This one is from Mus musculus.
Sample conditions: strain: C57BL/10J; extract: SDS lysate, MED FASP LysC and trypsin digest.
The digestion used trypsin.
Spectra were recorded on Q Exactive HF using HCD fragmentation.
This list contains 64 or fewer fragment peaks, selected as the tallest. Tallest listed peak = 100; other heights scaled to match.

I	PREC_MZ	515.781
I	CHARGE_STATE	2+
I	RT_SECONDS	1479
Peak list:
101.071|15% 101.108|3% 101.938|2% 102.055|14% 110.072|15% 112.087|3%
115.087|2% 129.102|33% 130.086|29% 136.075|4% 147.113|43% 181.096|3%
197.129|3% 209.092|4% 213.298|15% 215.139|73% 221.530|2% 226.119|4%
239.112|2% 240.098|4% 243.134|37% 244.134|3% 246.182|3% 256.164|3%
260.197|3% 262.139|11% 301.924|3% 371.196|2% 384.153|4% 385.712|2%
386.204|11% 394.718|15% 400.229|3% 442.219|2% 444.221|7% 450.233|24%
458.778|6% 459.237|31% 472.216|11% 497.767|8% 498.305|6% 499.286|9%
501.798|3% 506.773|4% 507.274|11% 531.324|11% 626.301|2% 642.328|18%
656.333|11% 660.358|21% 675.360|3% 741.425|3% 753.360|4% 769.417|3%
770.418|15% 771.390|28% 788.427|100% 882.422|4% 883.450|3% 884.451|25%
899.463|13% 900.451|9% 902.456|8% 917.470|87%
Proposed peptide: IEQERIDK
Reliability: 50%
Other contenders: IEQERLDK (50%)
The I/L forms fit the peaks equally well.
Ions assigned, assuming the first: 788.427 y6 | 917.470 y7 | 215.139 a2 | 147.113 y1 | 243.134 b2 | 129.102 y1-H2O | 459.237 y7^2+ | 130.086 y1-NH3 | 771.390 y6-NH3 | 884.451 b7 | 450.233 y7-H2O^2+ | 660.358 y5 | 770.418 y6-H2O | 101.071 imm. Q | 394.718 y6^2+ | 102.055 imm. E | 899.463 y7-H2O | 262.139 y2 | 507.274 parent-NH3^2+ | 531.324 y4 | 656.333 b5 | 386.204 y6-NH3^2+ | 900.451 y7-NH3 | 506.773 parent-H2O^2+ | 244.134 y2-H2O | 101.108 imm. K | 112.087 imm. R-NH3 | 769.417 b6 | 741.425 a6 | 385.712 y6-H2O^2+ | 371.196 b3